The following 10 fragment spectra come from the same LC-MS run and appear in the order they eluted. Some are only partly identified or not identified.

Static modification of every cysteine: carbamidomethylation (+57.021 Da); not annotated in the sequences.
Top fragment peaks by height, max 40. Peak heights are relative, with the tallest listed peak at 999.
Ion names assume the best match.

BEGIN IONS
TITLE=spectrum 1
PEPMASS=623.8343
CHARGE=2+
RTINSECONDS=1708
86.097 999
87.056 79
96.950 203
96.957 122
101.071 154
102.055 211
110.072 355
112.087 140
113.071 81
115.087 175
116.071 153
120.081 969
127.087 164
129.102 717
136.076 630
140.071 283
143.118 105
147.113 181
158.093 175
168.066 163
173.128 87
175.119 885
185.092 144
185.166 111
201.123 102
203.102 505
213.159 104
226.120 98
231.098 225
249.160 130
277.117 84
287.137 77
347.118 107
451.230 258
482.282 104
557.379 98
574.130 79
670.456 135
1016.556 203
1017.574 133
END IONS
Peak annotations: 175.12 is y1 +R | 557.38 is y5 | 670.46 is y6 +I | 1016.56 is y10 | 231.10 is b2 +TE | 158.09 is y1-NH3 | 203.10 is a2 | 347.12 is internal SGSD | 86.10 is imm L/I | 102.06 is imm E | 112.09 is imm R-NH3
Suggested sequence: TESGSDIVIVAR (strong, 90%)
Residues whose order the peaks leave open: T1-E2, S3-D6, V8-A11

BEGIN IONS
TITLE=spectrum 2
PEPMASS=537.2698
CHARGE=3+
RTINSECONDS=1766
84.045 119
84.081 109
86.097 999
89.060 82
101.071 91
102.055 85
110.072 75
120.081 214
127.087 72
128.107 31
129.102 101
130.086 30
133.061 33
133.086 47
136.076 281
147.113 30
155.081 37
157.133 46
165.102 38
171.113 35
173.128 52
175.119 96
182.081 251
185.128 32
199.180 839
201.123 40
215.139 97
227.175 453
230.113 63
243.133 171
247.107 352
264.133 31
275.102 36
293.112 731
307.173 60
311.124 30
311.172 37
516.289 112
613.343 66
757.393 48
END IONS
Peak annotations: 175.12 is y1 +R | 516.29 is y5 | 613.34 is y6 +P | 307.17 is y6++ | 757.39 is y8 +SG | 201.12 is b2 +VT | 311.17 is b3-H2O | 173.13 is a2 | 84.05 is imm Q-NH3 | 86.10 is imm L/I | 101.07 is imm Q | 136.08 is imm Y
Suggested sequence: VTQYYPTSGPGGNLR (strong, 90%)
Residues whose order the peaks leave open: V1-T2, Q3-T7, S8-G9, G11-L14

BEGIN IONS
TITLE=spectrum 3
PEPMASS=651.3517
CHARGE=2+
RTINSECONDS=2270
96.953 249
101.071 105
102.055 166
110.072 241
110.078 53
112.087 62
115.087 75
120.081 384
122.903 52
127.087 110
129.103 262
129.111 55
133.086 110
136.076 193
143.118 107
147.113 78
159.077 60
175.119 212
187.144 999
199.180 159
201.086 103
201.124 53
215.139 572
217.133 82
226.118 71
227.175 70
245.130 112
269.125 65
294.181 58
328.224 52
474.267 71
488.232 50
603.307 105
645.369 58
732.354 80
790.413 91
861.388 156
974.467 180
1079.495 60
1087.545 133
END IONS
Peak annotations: 474.27 is y4 | 603.31 is y5 +E | 732.35 is y6 +E | 861.39 is y7 +E | 974.47 is y8 +L | 1087.55 is y9 +I | 215.14 is b2 +TL | 328.22 is b3 +I | 201.09 is y2-H2O | 187.14 is a2 | 199.18 is internal LI-CO | 227.18 is internal LI | 102.06 is imm E | 112.09 is imm R-NH3
Suggested sequence: TLILEEERVEA (strong, 95%)
Residues whose order the peaks leave open: T1-L2, R8-A11

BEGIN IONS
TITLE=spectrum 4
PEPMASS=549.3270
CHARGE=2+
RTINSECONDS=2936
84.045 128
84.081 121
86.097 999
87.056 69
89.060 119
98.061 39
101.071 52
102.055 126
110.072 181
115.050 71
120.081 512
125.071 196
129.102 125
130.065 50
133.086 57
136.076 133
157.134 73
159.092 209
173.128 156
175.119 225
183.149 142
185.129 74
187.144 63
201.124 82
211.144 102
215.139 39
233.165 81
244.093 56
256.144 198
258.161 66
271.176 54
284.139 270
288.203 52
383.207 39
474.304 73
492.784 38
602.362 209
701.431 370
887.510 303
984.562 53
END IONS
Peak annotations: 175.12 is y1 +R | 288.20 is y2 +I | 474.30 is y4 +SV | 602.36 is y5 +Q | 701.43 is y6 +V | 887.51 is y7 +W | 984.56 is y8 +P | 492.78 is y8++ | 211.14 is b2 +LP | 271.18 is y2-NH3 | 183.15 is a2 | 256.14 is internal PW-CO | 284.14 is internal PW | 383.21 is internal PWV | 84.05 is imm Q-NH3 | 86.10 is imm L/I | 101.07 is imm Q | 159.09 is imm W
Suggested sequence: LPWVQSVIR (very strong, 99%)
Residues whose order the peaks leave open: S6-V7

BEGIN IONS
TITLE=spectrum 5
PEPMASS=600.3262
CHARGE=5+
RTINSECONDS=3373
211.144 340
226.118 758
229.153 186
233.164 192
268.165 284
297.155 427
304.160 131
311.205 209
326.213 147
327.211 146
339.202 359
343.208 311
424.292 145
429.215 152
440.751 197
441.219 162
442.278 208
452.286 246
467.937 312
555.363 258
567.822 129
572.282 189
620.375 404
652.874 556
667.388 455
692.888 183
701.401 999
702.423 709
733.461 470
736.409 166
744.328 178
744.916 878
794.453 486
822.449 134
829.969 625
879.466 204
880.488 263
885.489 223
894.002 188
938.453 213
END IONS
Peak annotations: 304.16 is y2 +ER | 441.22 is y3 +H | 667.39 is y5 +LL | 879.47 is y7 +PD | 567.82 is y9++ +VR | 652.87 is y11++ +GL | 701.40 is y12++ +P | 467.94 is y12+++ | 744.92 is y13++ +S | 794.45 is y14++ +V | 829.97 is y15++ +A | 894.00 is y16++ +Q | 211.14 is b2 +LP | 452.29 is b5 +LGA | 620.38 is b7 +PA | 733.46 is b8 +L | 880.49 is b9 +M[Oxidation] | 692.89 is y12-NH3++ | 736.41 is y13-NH3++ | 885.49 is y16-NH3++ | 424.29 is a5 | 226.12 is internal PQ | 268.17 is internal PLG | 297.16 is internal PQA | 339.20 is internal PLGA | 429.22 is internal PALM[Oxidation]
Suggested sequence: LPLGAPALM[Oxidation]M[Oxidation]SPQAVSPGLVRPDLLHER (very strong, 98%)
Residues whose order the peaks leave open: L1-P2, L3-A5, P6-A7, M10-P12, G18-L19, V20-R21, P22-D23, E27-R28

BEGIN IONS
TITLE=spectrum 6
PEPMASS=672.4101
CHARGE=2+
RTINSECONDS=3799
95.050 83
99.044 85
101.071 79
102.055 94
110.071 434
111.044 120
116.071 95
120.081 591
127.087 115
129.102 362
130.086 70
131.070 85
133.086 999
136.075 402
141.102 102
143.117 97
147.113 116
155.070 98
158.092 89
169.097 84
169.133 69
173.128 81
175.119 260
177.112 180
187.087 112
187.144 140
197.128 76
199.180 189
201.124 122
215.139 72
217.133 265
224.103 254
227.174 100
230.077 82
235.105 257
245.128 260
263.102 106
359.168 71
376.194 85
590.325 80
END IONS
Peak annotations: no ion series assigned
Suggested sequence: unassigned

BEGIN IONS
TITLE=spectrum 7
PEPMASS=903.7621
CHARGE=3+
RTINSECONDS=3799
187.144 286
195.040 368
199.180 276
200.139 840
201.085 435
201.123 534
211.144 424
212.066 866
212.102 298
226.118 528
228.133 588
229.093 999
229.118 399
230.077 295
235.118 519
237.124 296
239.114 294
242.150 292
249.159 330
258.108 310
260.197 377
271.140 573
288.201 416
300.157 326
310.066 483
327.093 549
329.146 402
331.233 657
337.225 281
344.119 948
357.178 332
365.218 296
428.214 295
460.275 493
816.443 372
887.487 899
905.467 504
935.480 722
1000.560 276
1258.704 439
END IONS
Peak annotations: 260.20 is y2 +IK | 331.23 is y3 +A | 460.28 is y4 +E | 816.44 is y7 +EQV | 887.49 is y8 +A | 1000.56 is y9 +L | 229.09 is b2 +NN | 344.12 is b3 +D | 212.07 is b2-NH3 | 327.09 is b3-NH3 | 300.16 is internal IEG | 329.15 is internal AEQ | 357.18 is internal EQV | 428.21 is internal AEQV
Suggested sequence: NNDLEM[Oxidation]THFIEGEYLAEQVEAIK (strong, 90%)
Residues whose order the peaks leave open: L4-Y14, E17-V19, I22-K23

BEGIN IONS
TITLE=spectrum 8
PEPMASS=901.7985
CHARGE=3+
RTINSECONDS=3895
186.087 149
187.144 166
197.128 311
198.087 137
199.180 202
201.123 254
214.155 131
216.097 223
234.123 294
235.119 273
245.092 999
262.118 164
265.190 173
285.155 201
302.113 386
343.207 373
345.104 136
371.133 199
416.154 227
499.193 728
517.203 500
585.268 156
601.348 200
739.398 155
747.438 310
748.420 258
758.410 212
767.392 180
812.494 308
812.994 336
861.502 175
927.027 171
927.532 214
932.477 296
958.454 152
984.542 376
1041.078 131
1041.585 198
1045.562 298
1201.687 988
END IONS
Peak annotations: no ion series assigned
Suggested sequence: unknown

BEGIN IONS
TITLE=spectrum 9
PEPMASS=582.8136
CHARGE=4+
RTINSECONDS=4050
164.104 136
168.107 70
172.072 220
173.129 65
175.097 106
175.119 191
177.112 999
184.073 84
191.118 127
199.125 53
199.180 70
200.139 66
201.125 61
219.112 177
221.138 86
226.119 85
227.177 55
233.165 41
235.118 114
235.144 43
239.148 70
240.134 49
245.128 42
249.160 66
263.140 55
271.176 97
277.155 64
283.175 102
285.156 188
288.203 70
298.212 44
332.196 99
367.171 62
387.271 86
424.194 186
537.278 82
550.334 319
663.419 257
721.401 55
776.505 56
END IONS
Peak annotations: 175.12 is y1 +R | 288.20 is y2 +I | 387.27 is y3 +V | 550.33 is y4 +Y | 663.42 is y5 +L | 776.51 is y6 +L | 172.07 is b2 +NG | 285.16 is b3 +I | 271.18 is y2-NH3
Suggested sequence: NGIYAPHWNINANSLLYVIR (strong, 90%)
Residues whose order the peaks leave open: N1-G2, Y4-S14

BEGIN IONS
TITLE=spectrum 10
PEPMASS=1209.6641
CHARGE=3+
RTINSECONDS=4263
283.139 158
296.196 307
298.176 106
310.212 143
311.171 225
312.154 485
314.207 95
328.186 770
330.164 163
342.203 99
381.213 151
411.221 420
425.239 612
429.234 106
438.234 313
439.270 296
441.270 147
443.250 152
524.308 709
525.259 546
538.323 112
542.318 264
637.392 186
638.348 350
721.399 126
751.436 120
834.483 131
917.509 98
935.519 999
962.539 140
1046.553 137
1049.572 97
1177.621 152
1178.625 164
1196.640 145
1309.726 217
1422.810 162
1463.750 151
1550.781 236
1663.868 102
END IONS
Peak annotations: 381.21 is y3 +FSK | 438.23 is y4 +G | 638.35 is y6 +LS | 751.44 is y7 +L | 935.52 is y9 +PS | 1177.62 is y11 +NQ | 1463.75 is y14 +GTQ | 1550.78 is y15 +S | 1663.87 is y16 +L | 328.19 is b3 +VLD | 441.27 is b4 +L | 542.32 is b5 +T | 411.22 is y8-NH3++ | 917.51 is y9-H2O | 1046.55 is y10-NH3 | 524.31 is b5-H2O | 637.39 is b6-H2O | 538.32 is b10-H2O++ | 283.14 is internal PGQ | 296.20 is internal LLS-H2O | 298.18 is internal PSL | 310.21 is internal IPV | 311.17 is internal PVN | 312.15 is internal DLT-H2O | 314.21 is internal LLS | 330.16 is internal DLT | 342.20 is internal LDL | 443.25 is internal LDLT | 1178.63 is y11 M+1
Suggested sequence: VLDLTIPVNKPGQLQSFLLSGTQNQPSLLSGFSK (strong, 90%)
Residues whose order the peaks leave open: V1-D3, I6-L18, G21-Q23, N24-Q25, P26-S27, L29-S30, F32-K34

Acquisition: For digestion, trypsin was used. The method of fragmentation was HCD.